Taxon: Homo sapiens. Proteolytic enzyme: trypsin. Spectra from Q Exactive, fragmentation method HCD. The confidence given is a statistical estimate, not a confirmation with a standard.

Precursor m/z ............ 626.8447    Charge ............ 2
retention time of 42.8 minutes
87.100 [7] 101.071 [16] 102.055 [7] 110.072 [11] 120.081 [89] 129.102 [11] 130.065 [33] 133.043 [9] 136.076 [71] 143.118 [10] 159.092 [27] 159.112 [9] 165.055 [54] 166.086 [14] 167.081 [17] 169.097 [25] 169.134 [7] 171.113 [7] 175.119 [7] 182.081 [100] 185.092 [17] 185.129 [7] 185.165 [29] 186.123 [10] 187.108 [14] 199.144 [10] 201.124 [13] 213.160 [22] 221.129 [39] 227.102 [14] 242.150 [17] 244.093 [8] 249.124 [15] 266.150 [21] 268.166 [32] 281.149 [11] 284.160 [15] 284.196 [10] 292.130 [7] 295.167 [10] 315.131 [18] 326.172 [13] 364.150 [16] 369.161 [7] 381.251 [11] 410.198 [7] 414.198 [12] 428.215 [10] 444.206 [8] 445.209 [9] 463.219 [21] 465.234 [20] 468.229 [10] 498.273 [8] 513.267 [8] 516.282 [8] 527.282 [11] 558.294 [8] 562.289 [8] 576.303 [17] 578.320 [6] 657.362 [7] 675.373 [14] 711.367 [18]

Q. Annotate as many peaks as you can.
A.
182.081,y1
281.149,y2
465.234,y4
578.320,y5
213.160,b2
576.303,b5
675.373,b6
558.294,b5-H2O
657.362,b6-H2O
185.165,a2
266.150,int. PSV-H2O
284.160,int. PSV
364.150,int. SEF
463.219,int. SEFV
102.055,imm(E)
120.081,imm(F)
136.076,imm(Y)

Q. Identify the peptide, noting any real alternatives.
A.
- VISEFVIPSVY: 99%

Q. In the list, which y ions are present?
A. y1, y2, y4 and y5.

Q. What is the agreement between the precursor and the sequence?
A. The m/z should be 626.8448 in theory, so the error is -0.2 ppm.